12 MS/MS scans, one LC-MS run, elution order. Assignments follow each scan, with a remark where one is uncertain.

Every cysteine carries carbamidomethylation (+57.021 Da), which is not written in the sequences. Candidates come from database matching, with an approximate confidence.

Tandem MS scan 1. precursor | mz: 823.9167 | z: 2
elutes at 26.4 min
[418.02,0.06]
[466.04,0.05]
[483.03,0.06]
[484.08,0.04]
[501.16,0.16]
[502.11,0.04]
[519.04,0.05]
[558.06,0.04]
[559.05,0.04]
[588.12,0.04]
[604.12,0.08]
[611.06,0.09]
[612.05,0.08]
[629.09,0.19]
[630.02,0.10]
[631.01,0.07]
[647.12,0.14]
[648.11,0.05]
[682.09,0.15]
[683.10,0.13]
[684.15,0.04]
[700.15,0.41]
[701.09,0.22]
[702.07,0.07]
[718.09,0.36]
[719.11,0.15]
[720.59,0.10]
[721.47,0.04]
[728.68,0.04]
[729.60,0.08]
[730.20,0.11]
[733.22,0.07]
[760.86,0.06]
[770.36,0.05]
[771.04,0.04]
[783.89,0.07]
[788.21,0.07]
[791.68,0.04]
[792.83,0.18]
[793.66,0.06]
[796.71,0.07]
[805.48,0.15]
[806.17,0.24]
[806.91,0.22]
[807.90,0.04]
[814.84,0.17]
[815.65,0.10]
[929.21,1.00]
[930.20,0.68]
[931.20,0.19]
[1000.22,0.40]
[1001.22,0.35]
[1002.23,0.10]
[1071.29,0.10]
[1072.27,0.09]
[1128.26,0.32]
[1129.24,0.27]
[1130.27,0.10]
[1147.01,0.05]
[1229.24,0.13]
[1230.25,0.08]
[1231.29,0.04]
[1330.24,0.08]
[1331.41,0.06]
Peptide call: TSQTTGAAPVEGETVAK - 99%
Precursor error: +1.8 ppm
Explained intensity: 53%
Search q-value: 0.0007
Specificity: one end was not made by the enzyme
Order not shown by the fragments: T1-S2, Q3-T5, P9-V10, G12-K17
Fragment ions:
519.04	b5
558.06	b6-H2O
604.12	y6
629.09	b7-H2O
647.12	b7
648.11	b7 iso1
700.15	b8-H2O
718.09	b8
719.11	b8 iso1
729.60	y15^2+
733.22	y7
814.84	precursor-H2O^2+
929.21	y9
930.20	y9 iso1
1000.22	y10
1071.29	y11
1128.26	y12
1129.24	y12 iso1
1229.24	b13 or y13
1330.24	b14 or y14

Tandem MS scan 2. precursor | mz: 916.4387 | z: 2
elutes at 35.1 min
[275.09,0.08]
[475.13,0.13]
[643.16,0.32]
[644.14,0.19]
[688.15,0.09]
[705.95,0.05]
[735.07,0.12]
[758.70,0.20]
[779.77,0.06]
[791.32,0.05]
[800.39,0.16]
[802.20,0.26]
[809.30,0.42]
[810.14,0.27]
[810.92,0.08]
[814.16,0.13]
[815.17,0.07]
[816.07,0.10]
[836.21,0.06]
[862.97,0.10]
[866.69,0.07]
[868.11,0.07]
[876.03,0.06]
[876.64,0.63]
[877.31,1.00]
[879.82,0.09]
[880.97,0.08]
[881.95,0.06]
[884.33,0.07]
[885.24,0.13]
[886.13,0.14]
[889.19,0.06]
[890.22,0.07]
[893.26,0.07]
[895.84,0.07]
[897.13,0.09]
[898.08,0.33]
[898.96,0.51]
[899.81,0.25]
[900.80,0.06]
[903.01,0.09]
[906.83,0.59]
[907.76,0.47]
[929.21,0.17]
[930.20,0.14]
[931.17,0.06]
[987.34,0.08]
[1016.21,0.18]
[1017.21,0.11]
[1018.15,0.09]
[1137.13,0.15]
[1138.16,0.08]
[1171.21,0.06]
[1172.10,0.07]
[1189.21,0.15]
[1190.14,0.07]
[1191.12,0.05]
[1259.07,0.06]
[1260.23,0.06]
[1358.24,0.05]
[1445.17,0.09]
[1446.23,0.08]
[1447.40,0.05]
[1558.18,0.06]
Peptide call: TLTAGEDQSN[+0.9840]GNPASLAGK - 90% / TLTAGEDQSNGN[+0.9840]PASLAGK - 5%
Precursor error: +1.8 ppm
Explained intensity: 29%
Order not shown by the fragments: T1-L2, A4-D7, G11-N12, P13-A14, S15-L16, A17-K19
Fragment ions (top candidate):
275.09	y3
475.13	y5
643.16	y7
688.15	b7
758.70	y16^2+
800.39	y17-H2O^2+
809.30	y17^2+
814.16	y9
815.17	y9 iso1
816.07	b8
885.24	b9-H2O
886.13	b9-NH3
903.01	b9
929.21	y10
1016.21	y11
1017.21	y11 iso1
1171.21	b12-H2O
1172.10	b12-NH3
1189.21	b12
1190.14	b12 iso1

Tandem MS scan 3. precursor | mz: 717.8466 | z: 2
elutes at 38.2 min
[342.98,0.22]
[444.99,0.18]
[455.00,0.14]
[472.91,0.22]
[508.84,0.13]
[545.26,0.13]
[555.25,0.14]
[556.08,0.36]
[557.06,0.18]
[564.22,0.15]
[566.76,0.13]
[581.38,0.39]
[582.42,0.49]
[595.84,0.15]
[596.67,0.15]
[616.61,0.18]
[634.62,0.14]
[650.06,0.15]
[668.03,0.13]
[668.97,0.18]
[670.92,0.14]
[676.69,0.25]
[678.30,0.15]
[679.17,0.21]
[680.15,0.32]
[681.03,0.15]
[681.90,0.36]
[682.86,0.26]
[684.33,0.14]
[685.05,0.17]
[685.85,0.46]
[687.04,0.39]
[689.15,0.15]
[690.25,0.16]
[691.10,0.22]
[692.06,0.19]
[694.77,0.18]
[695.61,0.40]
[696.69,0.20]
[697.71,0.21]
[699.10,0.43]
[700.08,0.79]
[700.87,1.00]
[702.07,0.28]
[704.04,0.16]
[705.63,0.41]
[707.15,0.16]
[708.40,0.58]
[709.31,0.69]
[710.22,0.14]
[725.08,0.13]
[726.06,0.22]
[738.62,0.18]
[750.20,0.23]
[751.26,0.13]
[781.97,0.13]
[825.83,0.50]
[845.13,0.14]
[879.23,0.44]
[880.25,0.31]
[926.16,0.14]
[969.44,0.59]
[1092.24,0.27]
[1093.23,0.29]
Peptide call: NEVNVEAN[+0.9840]GGGFVK - 40%
Fragment ions:
342.98	b3
556.08	b5
564.22	y6
668.03	b6-NH3
679.17	y7
685.05	b6
708.40	precursor-H2O^2+
750.20	y8
751.26	y8 iso1
879.23	y9
880.25	y9 iso1
1092.24	y11

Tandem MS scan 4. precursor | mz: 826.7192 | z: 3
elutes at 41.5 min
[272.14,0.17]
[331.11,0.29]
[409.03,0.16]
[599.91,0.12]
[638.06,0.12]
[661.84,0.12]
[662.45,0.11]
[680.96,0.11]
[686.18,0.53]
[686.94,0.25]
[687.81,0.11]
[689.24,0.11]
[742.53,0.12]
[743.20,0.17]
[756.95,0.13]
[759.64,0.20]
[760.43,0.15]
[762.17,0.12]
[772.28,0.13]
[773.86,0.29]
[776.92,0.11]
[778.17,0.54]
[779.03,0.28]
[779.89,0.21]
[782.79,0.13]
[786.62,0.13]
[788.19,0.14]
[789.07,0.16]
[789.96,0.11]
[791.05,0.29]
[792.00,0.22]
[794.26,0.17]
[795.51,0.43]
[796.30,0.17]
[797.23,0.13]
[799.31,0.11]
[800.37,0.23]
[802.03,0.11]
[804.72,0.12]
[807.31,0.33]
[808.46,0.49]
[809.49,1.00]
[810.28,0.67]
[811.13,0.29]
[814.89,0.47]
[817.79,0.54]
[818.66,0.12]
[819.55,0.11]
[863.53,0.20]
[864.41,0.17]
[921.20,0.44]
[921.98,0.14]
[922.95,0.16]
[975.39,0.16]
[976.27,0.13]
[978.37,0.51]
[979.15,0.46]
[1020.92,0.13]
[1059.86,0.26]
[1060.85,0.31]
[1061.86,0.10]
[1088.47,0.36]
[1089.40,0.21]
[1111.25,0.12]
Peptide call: GGSTGYDN[+0.9840]AVALPAGGRGDEEDLQK - 65% / GGSTGYDNAVALPAGGRGDEEDLQ[+0.9840]K - 20%
Fragment ions (top candidate):
638.06	y12^2+ or b7
686.18	y13^2+
773.86	b17^2+
778.17	y15^2+
802.03	b18^2+
807.31	b9-NH3
863.53	y17^2+
921.20	y18^2+
978.37	y19^2+
1059.86	y20^2+
1088.47	y21^2+

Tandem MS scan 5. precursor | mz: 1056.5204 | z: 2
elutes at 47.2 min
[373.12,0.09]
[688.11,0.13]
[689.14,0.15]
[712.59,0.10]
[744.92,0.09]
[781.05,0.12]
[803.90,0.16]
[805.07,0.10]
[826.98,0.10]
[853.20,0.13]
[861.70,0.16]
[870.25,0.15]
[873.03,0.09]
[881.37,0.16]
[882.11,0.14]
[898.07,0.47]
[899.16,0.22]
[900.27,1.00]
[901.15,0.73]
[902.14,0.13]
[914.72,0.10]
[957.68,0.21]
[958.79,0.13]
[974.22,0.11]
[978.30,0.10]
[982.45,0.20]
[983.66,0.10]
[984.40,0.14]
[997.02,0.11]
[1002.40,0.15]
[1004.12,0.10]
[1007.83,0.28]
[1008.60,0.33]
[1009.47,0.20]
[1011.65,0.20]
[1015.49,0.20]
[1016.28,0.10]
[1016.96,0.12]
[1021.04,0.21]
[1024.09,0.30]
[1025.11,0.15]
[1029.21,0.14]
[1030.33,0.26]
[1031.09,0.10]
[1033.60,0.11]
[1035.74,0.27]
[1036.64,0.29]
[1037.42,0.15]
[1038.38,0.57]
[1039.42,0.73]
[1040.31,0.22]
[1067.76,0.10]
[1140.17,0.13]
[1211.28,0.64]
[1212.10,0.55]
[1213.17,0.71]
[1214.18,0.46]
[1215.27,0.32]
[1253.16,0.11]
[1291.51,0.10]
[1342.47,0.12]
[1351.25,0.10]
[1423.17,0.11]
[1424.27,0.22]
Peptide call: YIVEAANHPTDPDADEILK picked at isotope +1 - 55%
Fragment ions:
373.12	y3
688.11	y6
803.90	y15^2+
870.25	a8
898.07	b8
899.16	b8 iso1
900.27	y8
901.15	y8 iso1
978.30	b9-NH3
1015.49	y9
1211.28	b11
1212.10	b11 iso1
1213.17	y11
1214.18	y11 iso1

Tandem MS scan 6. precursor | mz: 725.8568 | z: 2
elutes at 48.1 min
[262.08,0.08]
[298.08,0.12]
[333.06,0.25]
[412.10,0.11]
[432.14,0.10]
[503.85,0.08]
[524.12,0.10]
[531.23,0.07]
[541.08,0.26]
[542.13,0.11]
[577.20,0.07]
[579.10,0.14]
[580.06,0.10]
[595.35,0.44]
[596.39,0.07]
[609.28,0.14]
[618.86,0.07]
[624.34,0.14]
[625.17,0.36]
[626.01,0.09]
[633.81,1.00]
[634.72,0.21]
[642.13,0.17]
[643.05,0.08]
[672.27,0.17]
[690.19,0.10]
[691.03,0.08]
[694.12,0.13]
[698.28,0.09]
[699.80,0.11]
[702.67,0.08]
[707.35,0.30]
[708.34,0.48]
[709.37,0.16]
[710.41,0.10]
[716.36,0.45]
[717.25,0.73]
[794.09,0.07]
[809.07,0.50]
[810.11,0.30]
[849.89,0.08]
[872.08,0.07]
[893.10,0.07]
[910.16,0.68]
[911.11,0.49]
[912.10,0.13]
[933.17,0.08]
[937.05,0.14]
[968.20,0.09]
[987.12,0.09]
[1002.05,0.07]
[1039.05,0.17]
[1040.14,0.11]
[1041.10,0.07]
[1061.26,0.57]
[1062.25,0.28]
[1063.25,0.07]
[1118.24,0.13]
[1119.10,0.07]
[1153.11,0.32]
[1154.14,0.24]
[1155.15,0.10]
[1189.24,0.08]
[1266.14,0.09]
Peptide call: ALLNETN[+0.9840]DFVADK - 98%
Precursor error: +0.2 ppm
Explained intensity: 53%
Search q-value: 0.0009
Order not shown by the fragments: D12-K13
Fragment ions:
262.08	y2
298.08	b3
333.06	y3
412.10	b4
432.14	y4
524.12	b5-NH3
541.08	b5
542.13	b5 iso1
577.20	y10^2+
579.10	y5
633.81	y11^2+
642.13	b6
643.05	b6 iso1
690.19	y12^2+
694.12	y6
716.36	precursor-H2O^2+
809.07	y7
810.11	y7 iso1
872.08	b8
893.10	y8-NH3
910.16	y8
911.11	y8 iso1
1002.05	b9-NH3
1039.05	y9
1040.14	y9 iso1
1118.24	b10
1119.10	b10 iso1
1153.11	y10
1154.14	y10 iso1
1189.24	b11
1266.14	y11

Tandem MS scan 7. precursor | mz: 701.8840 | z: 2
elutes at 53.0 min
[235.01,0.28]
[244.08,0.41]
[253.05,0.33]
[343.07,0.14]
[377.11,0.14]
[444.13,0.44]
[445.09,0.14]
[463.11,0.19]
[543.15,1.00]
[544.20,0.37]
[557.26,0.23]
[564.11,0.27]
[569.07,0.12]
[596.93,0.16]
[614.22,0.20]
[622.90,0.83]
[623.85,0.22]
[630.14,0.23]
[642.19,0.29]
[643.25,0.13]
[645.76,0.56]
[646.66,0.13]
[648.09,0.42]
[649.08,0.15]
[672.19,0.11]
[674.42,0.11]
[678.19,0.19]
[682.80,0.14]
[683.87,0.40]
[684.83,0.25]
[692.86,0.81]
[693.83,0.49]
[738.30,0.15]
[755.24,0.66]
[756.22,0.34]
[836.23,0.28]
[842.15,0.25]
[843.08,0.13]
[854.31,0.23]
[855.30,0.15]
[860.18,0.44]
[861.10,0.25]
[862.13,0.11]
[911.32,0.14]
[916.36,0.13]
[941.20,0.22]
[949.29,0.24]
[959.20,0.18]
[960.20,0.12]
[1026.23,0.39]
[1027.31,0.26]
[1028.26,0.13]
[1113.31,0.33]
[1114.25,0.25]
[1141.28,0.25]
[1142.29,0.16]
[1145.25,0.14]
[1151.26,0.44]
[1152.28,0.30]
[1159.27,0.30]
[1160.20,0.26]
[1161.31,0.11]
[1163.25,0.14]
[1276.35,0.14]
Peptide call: ASMSN[+0.9840]GVLVVTVPK - 98%
Precursor error: -0.2 ppm
Explained intensity: 64%
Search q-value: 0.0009
Order not shown by the fragments: A1-S2, P13-K14
Fragment ions:
244.08	y2
343.07	y3
377.11	b4
444.13	y4
445.09	y4 iso1
543.15	y5
544.20	y5 iso1
557.26	y11^2+
622.90	y12^2+
630.14	b7-H2O
642.19	y6
643.25	y6 iso1
648.09	b7
649.08	b7 iso1
692.86	precursor-H2O^2+
738.30	y7-NH3
755.24	y7
756.22	y7 iso1
842.15	b9-H2O
843.08	b9-H2O iso1
854.31	y8
855.30	y8 iso1
860.18	b9
861.10	b9 iso1
911.32	y9
941.20	b10-H2O
959.20	b10
960.20	b10 iso1
1026.23	y10
1027.31	y10 iso1
1113.31	y11
1114.25	y11 iso1
1141.28	b12-H2O
1142.29	b12-H2O iso1
1159.27	b12
1160.20	b12 iso1

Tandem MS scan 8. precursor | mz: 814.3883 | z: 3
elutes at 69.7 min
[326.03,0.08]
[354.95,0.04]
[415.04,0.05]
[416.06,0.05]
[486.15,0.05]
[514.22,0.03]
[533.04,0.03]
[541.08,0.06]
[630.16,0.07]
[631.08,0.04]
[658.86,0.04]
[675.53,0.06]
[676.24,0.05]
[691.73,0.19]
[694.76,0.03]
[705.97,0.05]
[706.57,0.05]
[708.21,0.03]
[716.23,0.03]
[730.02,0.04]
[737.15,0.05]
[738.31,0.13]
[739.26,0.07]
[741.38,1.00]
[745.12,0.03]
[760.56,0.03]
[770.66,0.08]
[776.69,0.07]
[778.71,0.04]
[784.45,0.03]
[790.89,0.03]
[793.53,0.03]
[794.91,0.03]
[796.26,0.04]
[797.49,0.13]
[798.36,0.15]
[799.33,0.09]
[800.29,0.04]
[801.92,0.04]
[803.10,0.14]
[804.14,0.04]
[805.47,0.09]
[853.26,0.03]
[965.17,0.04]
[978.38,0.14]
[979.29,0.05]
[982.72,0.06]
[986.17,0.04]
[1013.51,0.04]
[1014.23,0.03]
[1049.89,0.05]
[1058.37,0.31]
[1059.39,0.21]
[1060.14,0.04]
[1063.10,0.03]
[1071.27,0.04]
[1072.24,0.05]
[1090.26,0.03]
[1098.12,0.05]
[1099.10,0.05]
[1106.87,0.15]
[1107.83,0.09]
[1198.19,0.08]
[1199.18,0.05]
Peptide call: WLATDESPYTLQAEVNHCPPI - 30%
Fragment ions:
486.15	y4
716.23	b6
803.10	b14^2+ or b7
978.38	b17^2+
1058.37	b18^2+
1106.87	b19^2+

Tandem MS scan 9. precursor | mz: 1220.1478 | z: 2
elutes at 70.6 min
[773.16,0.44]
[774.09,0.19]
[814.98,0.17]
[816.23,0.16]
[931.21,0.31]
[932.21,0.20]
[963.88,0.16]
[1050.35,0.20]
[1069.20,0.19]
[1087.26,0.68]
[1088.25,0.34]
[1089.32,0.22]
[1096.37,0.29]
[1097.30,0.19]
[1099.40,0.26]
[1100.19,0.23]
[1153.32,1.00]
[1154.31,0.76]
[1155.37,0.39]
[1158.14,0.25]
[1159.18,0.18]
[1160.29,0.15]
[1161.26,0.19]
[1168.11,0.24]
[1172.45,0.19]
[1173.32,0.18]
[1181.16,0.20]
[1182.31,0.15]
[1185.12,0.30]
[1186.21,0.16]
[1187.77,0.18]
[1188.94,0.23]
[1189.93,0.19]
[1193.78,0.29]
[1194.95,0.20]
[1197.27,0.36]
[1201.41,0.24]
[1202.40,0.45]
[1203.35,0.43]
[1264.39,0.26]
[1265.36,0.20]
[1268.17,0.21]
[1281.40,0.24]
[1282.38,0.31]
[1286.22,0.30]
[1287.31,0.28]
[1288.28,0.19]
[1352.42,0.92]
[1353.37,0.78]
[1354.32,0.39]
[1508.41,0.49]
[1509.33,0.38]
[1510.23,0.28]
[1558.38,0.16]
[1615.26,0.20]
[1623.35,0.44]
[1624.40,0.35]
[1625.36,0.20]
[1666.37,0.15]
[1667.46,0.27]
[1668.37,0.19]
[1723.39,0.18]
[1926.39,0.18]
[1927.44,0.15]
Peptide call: LQVGN[+0.9840]GFVDGVAQGPLINEAAIQK - 80%
Fragment ions:
773.16	y7
774.09	y7 iso1
931.21	b9
932.21	b9 iso1
963.88	y19^2+
1069.20	b11-H2O
1087.26	b11
1088.25	b11 iso1
1096.37	y10
1097.30	y10 iso1
1099.40	y22^2+
1153.32	y11
1154.31	y11 iso1
1158.14	b12
1159.18	b12 iso1
1264.39	y12-NH3
1265.36	y12-NH3 iso1
1281.40	y12
1286.22	b13
1287.31	b13 iso1
1352.42	y13
1353.37	y13 iso1
1508.41	y15
1509.33	y15 iso1

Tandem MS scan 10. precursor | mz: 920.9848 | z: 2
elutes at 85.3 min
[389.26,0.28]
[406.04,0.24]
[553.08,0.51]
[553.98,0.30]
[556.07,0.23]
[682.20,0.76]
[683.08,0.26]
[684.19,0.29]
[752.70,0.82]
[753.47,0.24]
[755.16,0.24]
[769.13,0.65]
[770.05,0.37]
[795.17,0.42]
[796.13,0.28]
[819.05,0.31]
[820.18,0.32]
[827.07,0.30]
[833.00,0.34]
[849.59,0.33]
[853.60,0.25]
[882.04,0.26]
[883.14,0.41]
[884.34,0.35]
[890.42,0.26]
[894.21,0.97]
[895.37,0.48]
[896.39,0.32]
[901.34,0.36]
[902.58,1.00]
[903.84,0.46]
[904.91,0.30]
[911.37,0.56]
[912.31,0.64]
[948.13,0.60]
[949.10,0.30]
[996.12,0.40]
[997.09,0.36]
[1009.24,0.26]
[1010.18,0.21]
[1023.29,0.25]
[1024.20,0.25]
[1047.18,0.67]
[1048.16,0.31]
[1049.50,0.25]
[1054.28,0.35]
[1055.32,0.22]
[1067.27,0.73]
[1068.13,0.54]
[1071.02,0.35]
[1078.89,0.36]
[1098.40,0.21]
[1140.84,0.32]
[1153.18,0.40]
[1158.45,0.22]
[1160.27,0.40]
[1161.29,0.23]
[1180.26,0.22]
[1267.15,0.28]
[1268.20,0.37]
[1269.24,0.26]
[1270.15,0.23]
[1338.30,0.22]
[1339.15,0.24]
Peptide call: QFLLASLANLSEFSSGR picked at isotope +1 - 99%
Explained intensity: 28%
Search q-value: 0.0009
Order not shown by the fragments: Q1-L3, A5-S6, S14-R17
Fragment ions:
389.26	b3
406.04	y4
553.08	y5
556.07	b5-NH3
682.20	y6
683.08	y6 iso1
755.16	b7-H2O
769.13	y7
770.05	y7 iso1
882.04	y8
911.37	precursor-H2O^2+
996.12	y9
1067.27	y10
1068.13	y10 iso1
1158.45	b11
1180.26	y11
1338.30	y13

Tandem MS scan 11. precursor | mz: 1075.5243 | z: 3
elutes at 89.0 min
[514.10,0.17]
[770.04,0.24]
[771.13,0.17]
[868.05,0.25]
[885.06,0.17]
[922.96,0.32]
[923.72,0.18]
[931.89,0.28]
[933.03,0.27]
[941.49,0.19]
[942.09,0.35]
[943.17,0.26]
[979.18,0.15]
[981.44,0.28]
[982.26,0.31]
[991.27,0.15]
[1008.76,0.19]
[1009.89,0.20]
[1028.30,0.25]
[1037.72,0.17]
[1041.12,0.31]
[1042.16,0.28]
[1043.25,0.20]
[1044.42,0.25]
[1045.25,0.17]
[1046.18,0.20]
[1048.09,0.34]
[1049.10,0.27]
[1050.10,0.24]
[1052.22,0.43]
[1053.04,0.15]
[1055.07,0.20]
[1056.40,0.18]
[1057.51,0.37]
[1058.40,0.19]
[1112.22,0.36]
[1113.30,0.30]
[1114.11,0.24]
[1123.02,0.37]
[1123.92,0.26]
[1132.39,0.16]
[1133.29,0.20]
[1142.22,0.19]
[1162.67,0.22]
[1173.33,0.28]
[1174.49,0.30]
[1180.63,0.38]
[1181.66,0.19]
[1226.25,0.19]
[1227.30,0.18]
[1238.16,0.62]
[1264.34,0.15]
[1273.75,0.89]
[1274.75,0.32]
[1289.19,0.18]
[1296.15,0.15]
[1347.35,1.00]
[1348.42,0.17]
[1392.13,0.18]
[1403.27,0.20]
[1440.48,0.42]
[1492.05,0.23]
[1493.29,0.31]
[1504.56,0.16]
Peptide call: QDTWFADDSPVVQNKPVAIAVGDWFFDR picked at isotope +1 - 99%
Explained intensity: 41%
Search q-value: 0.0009
Order not shown by the fragments: Q1-T3, S9-V11, Q13-I19, W24-R28
Fragment ions:
770.04	y5
868.05	y15^2+ or y6-NH3
885.06	y6
931.89	y16^2+
942.09	y7
943.17	y7 iso1
979.18	b8
981.44	y17^2+
1041.12	y8
1056.40	b19^2+
1112.22	y9
1113.30	y9 iso1
1123.02	y20^2+
1132.39	b21-H2O^2+
1180.63	y21^2+
1238.16	y22^2+
1273.75	y23^2+
1347.35	y24^2+
1440.48	y25^2+

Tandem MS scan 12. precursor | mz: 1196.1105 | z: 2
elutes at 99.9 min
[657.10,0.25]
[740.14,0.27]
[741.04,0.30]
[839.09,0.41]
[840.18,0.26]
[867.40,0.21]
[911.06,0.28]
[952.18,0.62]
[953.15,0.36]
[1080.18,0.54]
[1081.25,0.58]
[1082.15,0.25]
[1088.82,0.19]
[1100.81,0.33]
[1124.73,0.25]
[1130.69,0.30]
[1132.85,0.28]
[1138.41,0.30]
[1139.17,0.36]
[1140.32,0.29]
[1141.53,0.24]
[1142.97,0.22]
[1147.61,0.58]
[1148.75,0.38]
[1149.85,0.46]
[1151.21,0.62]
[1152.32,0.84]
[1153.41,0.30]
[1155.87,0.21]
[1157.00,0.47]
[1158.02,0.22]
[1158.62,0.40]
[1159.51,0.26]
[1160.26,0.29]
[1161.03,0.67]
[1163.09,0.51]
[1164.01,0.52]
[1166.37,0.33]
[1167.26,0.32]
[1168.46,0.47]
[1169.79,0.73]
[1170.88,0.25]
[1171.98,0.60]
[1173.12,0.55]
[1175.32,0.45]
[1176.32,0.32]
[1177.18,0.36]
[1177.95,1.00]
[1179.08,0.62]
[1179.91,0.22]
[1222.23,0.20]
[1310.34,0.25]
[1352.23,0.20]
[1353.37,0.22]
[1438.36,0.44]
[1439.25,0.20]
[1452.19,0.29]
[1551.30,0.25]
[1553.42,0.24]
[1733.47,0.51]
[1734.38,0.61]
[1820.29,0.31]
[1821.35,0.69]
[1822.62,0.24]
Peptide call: DLLDISPALTEAAGAIVDDSFTR picked at isotope +1 - 80%
Fragment ions:
657.10	b6
740.14	y6
839.09	y7
840.18	y7 iso1
867.40	y17^2+
911.06	y18^2+
952.18	y8
953.15	y8 iso1
1080.18	y10
1081.25	y21^2+
1151.21	y11
1168.46	b11
1222.23	y12
1310.34	b13
1438.36	b15
1439.25	b15 iso1
1733.47	y17
1734.38	y17 iso1

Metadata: Digestion was done with trypsin. Ion dissociation was performed by CID. Fragment tolerance: 0.5 m/z.